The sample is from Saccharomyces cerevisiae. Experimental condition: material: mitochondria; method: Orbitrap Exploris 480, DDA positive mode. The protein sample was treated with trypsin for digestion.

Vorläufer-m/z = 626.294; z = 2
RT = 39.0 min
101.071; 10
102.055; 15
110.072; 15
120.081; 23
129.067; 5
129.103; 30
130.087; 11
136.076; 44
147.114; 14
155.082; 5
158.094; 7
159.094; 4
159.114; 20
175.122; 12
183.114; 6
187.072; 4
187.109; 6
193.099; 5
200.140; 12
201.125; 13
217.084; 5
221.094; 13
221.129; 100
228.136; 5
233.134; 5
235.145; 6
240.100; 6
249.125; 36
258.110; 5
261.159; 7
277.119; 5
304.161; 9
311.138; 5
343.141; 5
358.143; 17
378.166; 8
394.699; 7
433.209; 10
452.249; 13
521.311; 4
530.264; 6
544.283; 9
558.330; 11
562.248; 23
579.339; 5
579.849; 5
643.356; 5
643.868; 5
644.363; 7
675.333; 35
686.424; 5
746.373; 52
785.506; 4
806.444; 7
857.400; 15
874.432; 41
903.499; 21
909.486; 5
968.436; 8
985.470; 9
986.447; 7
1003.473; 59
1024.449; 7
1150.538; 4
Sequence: TFEQALEEER [99%]
Modifications: none
Calculated monoisotopic mass: 1250.5779 Da
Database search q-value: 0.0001
Protein: Mitochondrial translation factor 2 (MTF2, P10849)
Observed mass: 1250.573 Da
Order not shown by the fragments: none
Assigned peaks: Q immonium at 101.071, E immonium at 102.055, F immonium at 120.081, y1-NH3 at 158.094, y1 at 175.122, a2 at 221.129, internal-EQ-H2O at 240.100, b2 at 249.125, internal-EQ at 258.110, internal-FE at 277.119, y2 at 304.161, b3 at 378.166, y3 at 433.209, y4 at 562.248, y5 at 675.333, y6 at 746.373, y7-NH3 at 857.400, y7 at 874.432, y8-H2O at 985.470, y8-NH3 at 986.447, y8 at 1003.473, y9 at 1150.538